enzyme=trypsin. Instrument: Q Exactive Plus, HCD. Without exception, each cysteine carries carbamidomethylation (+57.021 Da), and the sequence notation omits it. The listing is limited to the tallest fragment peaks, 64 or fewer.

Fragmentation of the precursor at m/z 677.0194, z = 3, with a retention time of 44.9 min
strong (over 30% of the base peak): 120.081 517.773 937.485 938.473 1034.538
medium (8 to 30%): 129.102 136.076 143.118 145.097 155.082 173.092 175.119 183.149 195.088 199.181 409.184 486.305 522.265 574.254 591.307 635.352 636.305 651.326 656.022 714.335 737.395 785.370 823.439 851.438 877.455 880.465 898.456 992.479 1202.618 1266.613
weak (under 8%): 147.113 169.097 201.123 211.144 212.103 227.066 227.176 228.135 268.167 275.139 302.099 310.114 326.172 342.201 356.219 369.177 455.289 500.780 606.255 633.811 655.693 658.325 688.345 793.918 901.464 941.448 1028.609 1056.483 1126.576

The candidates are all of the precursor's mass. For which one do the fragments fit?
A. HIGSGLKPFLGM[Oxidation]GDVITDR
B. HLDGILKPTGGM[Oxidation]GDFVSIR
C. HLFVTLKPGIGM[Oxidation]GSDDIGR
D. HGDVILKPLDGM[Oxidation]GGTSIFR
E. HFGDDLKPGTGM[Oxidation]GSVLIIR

D. Matched b and y ion counts: 1 for A, 2 for B, 2 for C, 11 for D and 1 for E.

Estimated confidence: strong
Peaks accounted for: imm. F (120.081) | y_1 (175.119) | y_12-CH4SO (1202.618) | b_6 (635.352) | y_10-CH4SO (992.479) | b_4 (409.184) | b_5 (522.265) | y_9-CH4SO (877.455) | b_2 (195.088) | precursor-CH4SO+++ 13C (656.022) | y_12 (1266.613) | y_7 (737.395) | y_12++ (633.811) | precursor-CH4SO+++ (655.693) | y_9 (941.448) | b_3 (310.114) | y_10 (1056.483) | PLD internal (326.172)